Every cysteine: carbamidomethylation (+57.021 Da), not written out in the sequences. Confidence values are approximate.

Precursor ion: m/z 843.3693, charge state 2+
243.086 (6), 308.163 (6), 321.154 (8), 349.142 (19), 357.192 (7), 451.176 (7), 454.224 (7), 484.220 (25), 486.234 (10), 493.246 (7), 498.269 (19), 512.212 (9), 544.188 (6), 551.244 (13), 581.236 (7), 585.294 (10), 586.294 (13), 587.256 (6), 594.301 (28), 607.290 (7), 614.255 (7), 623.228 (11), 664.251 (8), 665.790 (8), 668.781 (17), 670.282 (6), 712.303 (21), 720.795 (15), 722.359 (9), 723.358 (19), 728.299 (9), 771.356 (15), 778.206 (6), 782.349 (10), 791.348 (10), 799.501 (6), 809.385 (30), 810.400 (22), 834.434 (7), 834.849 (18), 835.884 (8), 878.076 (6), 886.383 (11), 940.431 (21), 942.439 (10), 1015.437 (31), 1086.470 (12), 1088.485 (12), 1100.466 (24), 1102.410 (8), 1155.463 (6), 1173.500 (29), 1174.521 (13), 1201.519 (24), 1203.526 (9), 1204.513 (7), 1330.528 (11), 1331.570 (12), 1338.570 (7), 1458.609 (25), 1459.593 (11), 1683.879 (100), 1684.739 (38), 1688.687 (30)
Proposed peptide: NIQETCMSQTGFNR
Certainty: 99%
Chemical formula: C67H108N22O25S2 | Intensity explained: 26% | Bond coverage: 9 of 13 | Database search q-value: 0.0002 | Protein: Glucose-6-phosphate 1-dehydrogenase 2 (G6pd2, P97324) | Precursor neutral mass: 1684.724 Da | Order not fixed by the main ion series: N1-I2, G11-R14
Marked peaks: y4 (493.246), b5 (586.294), y5 (594.301), y11(2+) (665.790), y12-H2O(2+) (720.795), y6 (722.359), b6-H2O (728.299), y7 (809.385), precursor-NH3(2+) (834.849), y8 (940.431), y9 (1100.466), y10 (1201.519), y11 (1330.528), y12 (1458.609)

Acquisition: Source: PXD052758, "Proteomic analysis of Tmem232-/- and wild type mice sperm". Sampled organism(s): Mus musculus. Enzyme used for proteolysis: trypsin. The instrument in this experiment was timsTOF Pro. Processing: isotope clusters collapsed and converted to charge 1; other peaks left as measured.